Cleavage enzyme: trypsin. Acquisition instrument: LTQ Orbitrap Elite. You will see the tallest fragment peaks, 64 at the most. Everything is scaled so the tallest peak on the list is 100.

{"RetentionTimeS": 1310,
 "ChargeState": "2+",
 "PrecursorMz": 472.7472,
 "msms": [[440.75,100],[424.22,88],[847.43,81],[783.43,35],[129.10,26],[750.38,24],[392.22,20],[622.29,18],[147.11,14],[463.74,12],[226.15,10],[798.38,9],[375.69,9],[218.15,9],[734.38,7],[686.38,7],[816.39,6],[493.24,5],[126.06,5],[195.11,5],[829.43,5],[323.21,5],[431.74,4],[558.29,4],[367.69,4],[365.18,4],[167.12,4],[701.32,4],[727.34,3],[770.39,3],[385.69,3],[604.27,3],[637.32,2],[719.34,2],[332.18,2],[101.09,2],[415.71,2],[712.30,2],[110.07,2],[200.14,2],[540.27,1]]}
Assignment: PPKEQM[Oxidation]AK (near certain, 99%)
Elemental formula: C40H69N11O13S | Theoretical neutral mass: 943.4797 Da | Mass error: +0.2 ppm | Matched intensity: 93% | Neutral mass: 943.480 Da | Termini: one end was not made by the enzyme
Fragment assignments:
| m/z | ion |
|---|---|
| 129.10 | y1-H2O |
| 147.11 | y1 |
| 167.12 | a2 |
| 195.11 | b2 |
| 200.14 | y2-H2O |
| 218.15 | y2 |
| 226.15 | internal PK |
| 323.21 | b3 |
| 365.18 | y3 |
| 375.69 | y6 2+ |
| 392.22 | y7-CH4SO 2+ |
| 424.22 | y7 2+ |
| 440.75 | precursor-CH4SO 2+ |
| 463.74 | precursor-H2O 2+ |
| 493.24 | y4 |
| 558.29 | y5-CH4SO |
| 604.27 | y5-H2O |
| 622.29 | y5 |
| 686.38 | y6-CH4SO |
| 701.32 | internal PKEQM[Oxidation]A |
| 727.34 | b6 |
| 734.38 | b7-CH4SO |
| 750.38 | y6 |
| 770.39 | a7 |
| 783.43 | y7-CH4SO |
| 798.38 | b7 |
| 829.43 | y7-H2O |
| 847.43 | y7 |